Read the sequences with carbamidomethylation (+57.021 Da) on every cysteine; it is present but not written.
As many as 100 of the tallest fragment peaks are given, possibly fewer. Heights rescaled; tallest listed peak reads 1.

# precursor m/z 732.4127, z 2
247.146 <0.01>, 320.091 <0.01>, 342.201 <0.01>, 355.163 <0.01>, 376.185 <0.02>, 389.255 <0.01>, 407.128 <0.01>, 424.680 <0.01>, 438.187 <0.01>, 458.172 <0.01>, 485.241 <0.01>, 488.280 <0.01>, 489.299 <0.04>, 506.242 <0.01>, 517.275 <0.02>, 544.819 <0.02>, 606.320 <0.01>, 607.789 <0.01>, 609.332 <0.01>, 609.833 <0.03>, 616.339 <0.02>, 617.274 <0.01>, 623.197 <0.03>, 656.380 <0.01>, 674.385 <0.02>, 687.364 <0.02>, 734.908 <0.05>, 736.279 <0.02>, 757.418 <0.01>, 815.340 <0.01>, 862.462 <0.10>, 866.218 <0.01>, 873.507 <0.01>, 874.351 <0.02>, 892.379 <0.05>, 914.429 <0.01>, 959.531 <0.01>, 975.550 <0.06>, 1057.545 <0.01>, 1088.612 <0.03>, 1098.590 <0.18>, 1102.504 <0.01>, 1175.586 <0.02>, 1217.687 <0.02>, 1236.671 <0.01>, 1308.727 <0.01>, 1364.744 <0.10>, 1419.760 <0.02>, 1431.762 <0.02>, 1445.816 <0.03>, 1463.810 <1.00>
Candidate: VFELLEKDTTLR
Estimated confidence: 0.99
PTMs: none
Calculated monoisotopic mass: 1462.8031 Da
Error: +5.3 ppm
Bond coverage: 6 of 11
Observed mass: 1462.811 Da
Peaks accounted for:
* 247.146 = b2
* 376.185 = b3
* 389.255 = y3
* 488.280 = y8^2+
* 544.819 = y9^2+
* 609.332 = y10^2+
* 862.462 = y7
* 975.550 = y8
* 1057.545 = b9-H2O
* 1088.612 = y9
* 1217.687 = y10
* 1364.744 = y11
* 1463.810 = parent

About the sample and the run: The origin of the sample is Flavobacterium johnsoniae. The proteins underwent trypsin digestion. Instrument: timsTOF Pro.